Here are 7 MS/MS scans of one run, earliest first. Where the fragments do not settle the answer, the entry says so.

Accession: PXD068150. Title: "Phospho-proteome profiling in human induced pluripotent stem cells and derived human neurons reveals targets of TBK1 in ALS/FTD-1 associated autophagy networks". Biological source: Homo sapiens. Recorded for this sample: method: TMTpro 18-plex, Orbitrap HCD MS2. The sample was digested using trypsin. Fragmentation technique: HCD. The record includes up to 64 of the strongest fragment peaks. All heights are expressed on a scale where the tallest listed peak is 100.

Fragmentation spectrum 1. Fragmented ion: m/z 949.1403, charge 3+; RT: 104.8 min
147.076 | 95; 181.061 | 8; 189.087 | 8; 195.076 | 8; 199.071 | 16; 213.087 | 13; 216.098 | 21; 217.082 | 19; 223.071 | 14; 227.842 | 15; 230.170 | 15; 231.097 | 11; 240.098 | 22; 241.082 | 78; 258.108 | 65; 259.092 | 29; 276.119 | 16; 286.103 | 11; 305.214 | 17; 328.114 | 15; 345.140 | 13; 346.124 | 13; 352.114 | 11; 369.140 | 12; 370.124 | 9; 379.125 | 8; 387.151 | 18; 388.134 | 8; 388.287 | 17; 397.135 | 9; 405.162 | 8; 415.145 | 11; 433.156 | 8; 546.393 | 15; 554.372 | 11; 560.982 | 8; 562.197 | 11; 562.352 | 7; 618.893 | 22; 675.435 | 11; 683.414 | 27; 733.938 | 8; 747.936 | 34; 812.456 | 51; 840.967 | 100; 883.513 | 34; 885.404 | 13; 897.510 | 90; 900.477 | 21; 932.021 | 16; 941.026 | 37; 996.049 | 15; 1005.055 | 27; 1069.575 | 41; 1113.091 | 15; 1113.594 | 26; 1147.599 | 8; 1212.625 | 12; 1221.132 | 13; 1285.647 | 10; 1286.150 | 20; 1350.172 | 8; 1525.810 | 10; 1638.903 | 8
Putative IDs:
* [+304.2071]-KLEK[+304.2071]EEEEGISQESSEEEQ - 55%
* K[+304.2071]LEK[+304.2071]EEEEGISQESSEEEQ - 45%
Organism: Homo sapiens
Ions assigned (best match): y1 (147.076) | y2 (276.119) | y3 (405.162) | b2 (546.393) | b3 (675.435) | b4(2+) (554.372) | b5(2+) (618.893) | b6(2+) (683.414) | b7(2+) (747.936) | b8(2+) (812.456) | b9(2+) (840.967) | b10(2+) (897.510) | b11(2+) (941.026) | b12(2+) (1005.055) | b13(2+) (1069.575) | b14(2+) (1113.091) | b16(2+) (1221.132) | b17(2+) (1285.647) | b18(2+) (1350.172) | y2-H2O (258.108) | y2-NH3 (259.092) | y3-H2O (387.151) | y3-NH3 (388.134) | b11-H2O(2+) (932.021) | b12-H2O(2+) (996.049) | b15-H2O(2+) (1147.599) | b16-NH3(2+) (1212.625) | internal-ES-CO (189.087) | internal-ES-H2O (199.071) | internal-SQ (216.098) | internal-ES (217.082) | internal-SEE-H2O (328.114) | internal-SQE (345.140) | internal-SEE (346.124) | internal-ESSE (433.156) | internal-EK[+304.2071] (562.352) | tag ion (305.214) | b14(2+)+i (1113.594) | b17(2+)+i (1286.150)

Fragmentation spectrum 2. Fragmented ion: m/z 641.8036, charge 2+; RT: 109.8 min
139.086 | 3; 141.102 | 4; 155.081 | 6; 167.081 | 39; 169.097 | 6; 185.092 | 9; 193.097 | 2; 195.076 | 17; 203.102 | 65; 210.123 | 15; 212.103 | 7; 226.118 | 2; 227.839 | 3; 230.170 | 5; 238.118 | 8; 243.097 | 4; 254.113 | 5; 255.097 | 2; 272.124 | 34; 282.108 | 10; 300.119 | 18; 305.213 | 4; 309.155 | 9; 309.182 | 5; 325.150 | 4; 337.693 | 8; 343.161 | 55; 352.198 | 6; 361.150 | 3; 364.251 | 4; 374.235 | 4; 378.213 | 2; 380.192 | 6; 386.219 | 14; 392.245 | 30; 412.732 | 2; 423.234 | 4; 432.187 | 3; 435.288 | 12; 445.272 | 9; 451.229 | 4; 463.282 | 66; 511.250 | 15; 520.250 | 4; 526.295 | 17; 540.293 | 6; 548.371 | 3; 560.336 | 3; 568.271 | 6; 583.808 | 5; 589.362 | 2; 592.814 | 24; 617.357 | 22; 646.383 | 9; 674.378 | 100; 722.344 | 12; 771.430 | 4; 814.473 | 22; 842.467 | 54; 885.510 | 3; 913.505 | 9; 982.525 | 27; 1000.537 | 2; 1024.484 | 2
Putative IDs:
* [+304.2071]-SAPGGPAAS[+79.9663]PS - 99%
Modified residues: a TMTpro tag on the N-terminus and phosphorylation on S9 | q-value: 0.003 | Organism: Homo sapiens | Specificity: one end was not made by the enzyme
Ions assigned: y2 (203.102) | b1 (392.245) | b2 (463.282) | b3 (560.336) | b4 (617.357) | b5 (674.378) | b6 (771.430) | b7 (842.467) | b8 (913.505) | y2-H2O (185.092) | y3-H3PO4 (272.124) | y4-H3PO4 (343.161) | y6-H3PO4 (511.250) | y7-H3PO4 (568.271) | y9-H3PO4 (722.344) | b2-H2O (445.272) | b9-H3PO4 (982.525) | a1 (364.251) | a2 (435.288) | a4 (589.362) | a5 (646.383) | a7 (814.473) | a8 (885.510) | precursor-H3PO4(2+) (592.814) | internal-AP-CO (141.102) | internal-PG (155.081) | internal-AP (169.097) | internal-PGG (212.103) | internal-APG (226.118) | internal-PGGP (309.155) | internal-PGGPA (380.192) | internal-PGGPAA (451.229) | tag ion (305.213)

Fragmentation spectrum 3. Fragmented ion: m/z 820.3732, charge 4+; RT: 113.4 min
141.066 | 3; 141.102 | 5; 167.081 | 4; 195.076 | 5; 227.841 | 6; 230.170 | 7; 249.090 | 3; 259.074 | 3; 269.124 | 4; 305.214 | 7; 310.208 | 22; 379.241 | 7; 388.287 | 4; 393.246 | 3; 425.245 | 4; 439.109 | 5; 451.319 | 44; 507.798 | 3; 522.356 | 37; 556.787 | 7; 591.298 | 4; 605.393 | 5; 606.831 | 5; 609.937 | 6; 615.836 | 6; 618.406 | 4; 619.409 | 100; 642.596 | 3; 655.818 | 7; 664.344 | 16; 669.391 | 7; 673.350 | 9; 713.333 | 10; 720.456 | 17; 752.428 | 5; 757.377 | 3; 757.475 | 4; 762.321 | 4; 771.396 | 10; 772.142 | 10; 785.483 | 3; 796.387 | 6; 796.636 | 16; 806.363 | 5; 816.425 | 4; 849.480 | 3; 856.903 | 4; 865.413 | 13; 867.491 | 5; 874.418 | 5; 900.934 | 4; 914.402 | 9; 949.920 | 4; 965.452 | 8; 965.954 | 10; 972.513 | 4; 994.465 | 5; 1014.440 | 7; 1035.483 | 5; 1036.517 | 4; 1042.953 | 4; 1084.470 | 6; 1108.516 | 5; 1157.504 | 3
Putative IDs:
* [+304.2071]-RRAS[+79.9663]WASEN[+0.9840]GETDAEGT[+79.9663]QM[+15.9949]TPAK[+304.2071] - 90%
Modified residues: a TMTpro tag on the N-terminus, phosphorylation on S4, deamidation on N9, phosphorylation on T17, oxidation on M19 and a TMTpro tag on K23 | Organism: Homo sapiens
Ions assigned: y1 (451.319) | y2 (522.356) | y3 (619.409) | y3(2+) (310.208) | y4 (720.456) | y5 (867.491) | b6(2+) (556.787) | y5-H2O (849.480) | y5-H2O(2+) (425.245) | b4-H3PO4 (757.475) | b4-H3PO4(2+) (379.241) | b6-H3PO4(2+) (507.798) | b7-H2O(2+) (591.298) | b8-H3PO4(2+) (615.836) | b8-H2O(2+) (655.818) | b9-H3PO4(2+) (673.350) | b9-H2O(2+) (713.333) | b11-H2O(2+) (806.363) | b13-H3PO4(2+) (874.418) | b13-H2O(2+) (914.402) | b14-H2O(2+) (949.920) | b15-H2O(2+) (1014.440) | b16-H2O(2+) (1042.953) | b18-H3PO4(2+) (1157.504) | internal-M[+15.9949]T (249.090) | tag ion (305.214)

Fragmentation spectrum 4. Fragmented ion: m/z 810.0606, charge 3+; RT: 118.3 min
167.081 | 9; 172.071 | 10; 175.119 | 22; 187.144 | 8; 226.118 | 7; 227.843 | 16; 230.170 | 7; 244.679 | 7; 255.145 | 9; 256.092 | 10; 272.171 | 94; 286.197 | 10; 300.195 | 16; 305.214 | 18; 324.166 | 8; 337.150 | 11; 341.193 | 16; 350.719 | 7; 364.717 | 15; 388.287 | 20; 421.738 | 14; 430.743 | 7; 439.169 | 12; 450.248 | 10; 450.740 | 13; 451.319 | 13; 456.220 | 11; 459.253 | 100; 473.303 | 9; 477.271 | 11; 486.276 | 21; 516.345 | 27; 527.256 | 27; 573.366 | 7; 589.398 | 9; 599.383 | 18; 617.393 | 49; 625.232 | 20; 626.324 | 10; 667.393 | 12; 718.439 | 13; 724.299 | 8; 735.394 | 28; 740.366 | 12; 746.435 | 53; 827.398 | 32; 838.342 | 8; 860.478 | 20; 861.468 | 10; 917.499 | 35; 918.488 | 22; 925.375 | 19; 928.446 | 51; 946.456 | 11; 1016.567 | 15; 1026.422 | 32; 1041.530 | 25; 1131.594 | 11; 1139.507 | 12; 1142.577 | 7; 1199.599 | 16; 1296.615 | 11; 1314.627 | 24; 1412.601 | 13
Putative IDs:
* [+304.2071]-GHMPFRTGTGDIATC[+57.0215]YSPR - 45%
Ions assigned: y1 (175.119) | y2 (272.171) | y10 (1139.507) | b7 (1131.594) | y2-NH3 (255.145) | y3-H2O (341.193) | tag ion (305.214)

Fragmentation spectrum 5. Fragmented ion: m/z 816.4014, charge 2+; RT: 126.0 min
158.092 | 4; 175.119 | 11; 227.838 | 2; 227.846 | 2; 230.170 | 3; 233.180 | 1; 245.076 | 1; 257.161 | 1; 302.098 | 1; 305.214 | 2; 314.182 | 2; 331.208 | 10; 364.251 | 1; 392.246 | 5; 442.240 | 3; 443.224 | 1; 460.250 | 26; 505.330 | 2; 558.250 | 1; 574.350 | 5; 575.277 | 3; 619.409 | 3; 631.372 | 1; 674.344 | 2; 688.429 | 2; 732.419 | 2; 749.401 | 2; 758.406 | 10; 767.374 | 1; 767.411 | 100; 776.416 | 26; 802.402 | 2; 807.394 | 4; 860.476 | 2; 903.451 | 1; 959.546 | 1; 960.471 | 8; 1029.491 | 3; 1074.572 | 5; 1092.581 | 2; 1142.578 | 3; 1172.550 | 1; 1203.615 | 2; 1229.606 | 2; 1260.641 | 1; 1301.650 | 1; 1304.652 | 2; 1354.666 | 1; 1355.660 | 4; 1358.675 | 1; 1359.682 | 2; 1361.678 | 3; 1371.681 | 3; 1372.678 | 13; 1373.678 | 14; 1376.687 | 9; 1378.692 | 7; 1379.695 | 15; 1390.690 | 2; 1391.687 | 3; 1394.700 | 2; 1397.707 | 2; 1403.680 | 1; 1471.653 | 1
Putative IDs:
* [+304.2071]-SLS[+79.9663]GTQVDEGVR - 99%
Modified residues: a TMTpro tag on the N-terminus and phosphorylation on S3 | Organism: Homo sapiens | Specificity: one end was not made by the enzyme
Ions assigned: y1 (175.119) | y3 (331.208) | y4 (460.250) | y5 (575.277) | y6 (674.344) | y7 (802.402) | y8 (903.451) | y9 (960.471) | b1 (392.246) | b2 (505.330) | b8 (1172.550) | y1-NH3 (158.092) | y2-NH3 (257.161) | y3-NH3 (314.182) | y4-H2O (442.240) | y4-NH3 (443.224) | y5-NH3 (558.250) | y10-H3PO4 (1029.491) | y11-H3PO4 (1142.578) | b3-H3PO4 (574.350) | b4-H3PO4 (631.372) | b5-H3PO4 (732.419) | b6-H3PO4 (860.476) | b7-H3PO4 (959.546) | b8-H3PO4 (1074.572) | b9-H3PO4 (1203.615) | b10-H3PO4 (1260.641) | a1 (364.251) | precursor-H3PO4(2+) (767.411) | precursor-H2O(2+) (807.394) | internal-DE (245.076) | internal-DEG (302.098) | tag ion (305.214)

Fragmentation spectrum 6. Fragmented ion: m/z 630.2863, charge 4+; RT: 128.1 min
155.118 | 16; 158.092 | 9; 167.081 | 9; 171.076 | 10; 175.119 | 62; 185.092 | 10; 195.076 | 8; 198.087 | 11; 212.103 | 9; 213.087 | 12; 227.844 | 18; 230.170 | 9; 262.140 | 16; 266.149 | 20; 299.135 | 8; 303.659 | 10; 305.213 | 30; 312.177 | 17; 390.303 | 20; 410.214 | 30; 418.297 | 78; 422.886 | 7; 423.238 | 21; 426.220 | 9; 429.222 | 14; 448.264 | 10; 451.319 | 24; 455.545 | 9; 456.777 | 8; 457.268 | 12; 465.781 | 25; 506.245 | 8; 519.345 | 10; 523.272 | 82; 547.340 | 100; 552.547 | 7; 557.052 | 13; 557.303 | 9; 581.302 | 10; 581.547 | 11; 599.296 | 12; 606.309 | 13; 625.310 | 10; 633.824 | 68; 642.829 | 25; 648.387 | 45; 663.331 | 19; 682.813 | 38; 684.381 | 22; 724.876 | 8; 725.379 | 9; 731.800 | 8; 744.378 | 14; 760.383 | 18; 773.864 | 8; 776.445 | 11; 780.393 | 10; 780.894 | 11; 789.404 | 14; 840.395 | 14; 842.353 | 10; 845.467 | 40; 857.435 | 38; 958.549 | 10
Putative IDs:
* [+304.2071]-LETQS[+79.9663]LPSRS[+79.9663]PPGT[+79.9663]PNHR - 85%
* [+304.2071]-LETQS[+79.9663]LPS[+79.9663]RSPPGT[+79.9663]PNHR - 15%
Modified residues: a TMTpro tag on the N-terminus, phosphorylation on S5, phosphorylation on S10 and phosphorylation on T14 | Organism: Homo sapiens
Ions assigned (best match): y1 (175.119) | y2 (312.177) | y3 (426.220) | y4 (523.272) | y4(2+) (262.140) | y12(2+) (731.800) | b1 (418.297) | b2 (547.340) | b3 (648.387) | b4 (776.445) | y1-NH3 (158.092) | y4-NH3 (506.245) | y5-H3PO4 (606.309) | y5-H3PO4(2+) (303.659) | y6-H3PO4 (663.331) | y7-H3PO4 (760.383) | y8-H3PO4 (857.435) | y8-H3PO4(2+) (429.222) | y12-H3PO4(2+) (682.813) | b5-H3PO4 (845.467) | b6-H3PO4 (958.549) | a1 (390.303) | a2 (519.345) | internal-PS-H2O (167.081) | internal-PS (185.092) | internal-PN (212.103) | tag ion (305.213)

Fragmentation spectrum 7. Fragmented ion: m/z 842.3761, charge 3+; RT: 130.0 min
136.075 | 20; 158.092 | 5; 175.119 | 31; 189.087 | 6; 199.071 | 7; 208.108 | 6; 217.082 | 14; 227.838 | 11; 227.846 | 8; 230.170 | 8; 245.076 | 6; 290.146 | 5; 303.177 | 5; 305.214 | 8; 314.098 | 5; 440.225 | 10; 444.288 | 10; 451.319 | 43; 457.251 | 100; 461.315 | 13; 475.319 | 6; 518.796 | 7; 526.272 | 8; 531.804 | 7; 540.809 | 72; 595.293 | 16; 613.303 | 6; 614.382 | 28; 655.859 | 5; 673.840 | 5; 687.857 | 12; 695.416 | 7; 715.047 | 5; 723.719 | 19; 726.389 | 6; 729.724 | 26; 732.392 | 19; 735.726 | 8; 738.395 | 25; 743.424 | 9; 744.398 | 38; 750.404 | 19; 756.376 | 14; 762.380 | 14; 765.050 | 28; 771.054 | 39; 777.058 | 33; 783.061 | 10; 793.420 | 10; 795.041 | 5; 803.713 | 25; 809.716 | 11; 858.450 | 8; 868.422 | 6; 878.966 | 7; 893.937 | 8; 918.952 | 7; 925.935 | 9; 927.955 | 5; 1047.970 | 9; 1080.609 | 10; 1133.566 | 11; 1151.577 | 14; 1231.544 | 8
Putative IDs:
* [+304.2071]-RPPGPTTS[+79.9663]PASTS[+79.9663]LSS[+79.9663]PGQR - 40%
* [+304.2071]-RPPGPTTS[+79.9663]PAS[+79.9663]TSLSS[+79.9663]PGQR - 20%
* [+304.2071]-RPPGPTTS[+79.9663]PAST[+79.9663]SLSS[+79.9663]PGQR - 15%
Ions assigned (best match): y1 (175.119) | y2 (303.177) | y4 (457.251) | b1 (461.315) | b10(2+) (673.840) | y1-NH3 (158.092) | y4-NH3 (440.225) | y5-H3PO4 (526.272) | y6-H3PO4 (613.303) | y7-H3PO4 (726.389) | b4-NH3 (695.416) | b8-H3PO4 (1080.609) | b8-H3PO4(2+) (540.809) | precursor-H3PO4(3+) (809.716) | tag ion (305.214)